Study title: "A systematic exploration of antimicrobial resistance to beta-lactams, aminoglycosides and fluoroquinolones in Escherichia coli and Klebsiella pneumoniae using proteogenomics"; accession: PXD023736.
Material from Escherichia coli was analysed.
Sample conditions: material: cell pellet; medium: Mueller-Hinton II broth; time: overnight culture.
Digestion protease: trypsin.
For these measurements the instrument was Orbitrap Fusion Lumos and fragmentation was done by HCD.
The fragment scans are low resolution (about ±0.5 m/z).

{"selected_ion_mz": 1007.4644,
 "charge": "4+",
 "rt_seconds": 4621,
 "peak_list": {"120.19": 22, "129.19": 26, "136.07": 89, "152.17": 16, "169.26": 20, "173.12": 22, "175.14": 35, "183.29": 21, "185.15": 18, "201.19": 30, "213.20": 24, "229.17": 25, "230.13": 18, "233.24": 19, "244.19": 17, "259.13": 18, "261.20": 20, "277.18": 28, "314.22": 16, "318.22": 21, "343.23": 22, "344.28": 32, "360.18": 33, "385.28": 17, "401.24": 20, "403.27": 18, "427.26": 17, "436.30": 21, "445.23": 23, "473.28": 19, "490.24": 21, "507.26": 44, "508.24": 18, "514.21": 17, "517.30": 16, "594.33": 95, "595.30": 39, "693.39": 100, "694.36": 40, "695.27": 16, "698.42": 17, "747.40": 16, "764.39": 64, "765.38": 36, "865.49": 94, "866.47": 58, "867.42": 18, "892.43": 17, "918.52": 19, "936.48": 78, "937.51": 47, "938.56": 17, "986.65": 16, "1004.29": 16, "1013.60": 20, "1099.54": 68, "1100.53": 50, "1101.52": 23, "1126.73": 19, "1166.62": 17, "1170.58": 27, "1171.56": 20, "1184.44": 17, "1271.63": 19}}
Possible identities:
  LDDTSSEFNTQRVEC[Carbamidomethyl]LELDNLM[Oxidation]ETAYATAVSANFR (confidence 99%)
PTMs: carbamidomethylation on C15 and oxidation on M22
Source protein: Succinate dehydrogenase flavoprotein subunit (sdhA, P0AC43)
Residues whose order the peaks leave open: L1-D2, S5-N20, L21-E23, N33-F34
Assigned peaks: 120.19 is immonium F, 136.07 is immonium Y, 175.14 is y1, 201.19 is a2, 229.17 is b2, 344.28 is b3, 427.26 is b4-H2O, 436.30 is y3, 445.23 is b4, 490.24 is y4-NH3, 507.26 is y4, 508.24 is y4 isotope, 514.21 is b5-H2O, 594.33 is y5, 595.30 is y5 isotope, 693.39 is y6, 694.36 is y6 isotope, 747.40 is y7-NH3 or b13^2, 764.39 is y7, 765.38 is y7 isotope, 865.49 is y8, 866.47 is y8 isotope, 918.52 is y9-H2O, 936.48 is y9, 937.51 is y9 isotope, 1099.54 is y10, 1100.53 is y10 isotope, 1170.58 is y11, 1171.56 is y11 isotope, 1184.44 is b20^2, 1271.63 is y12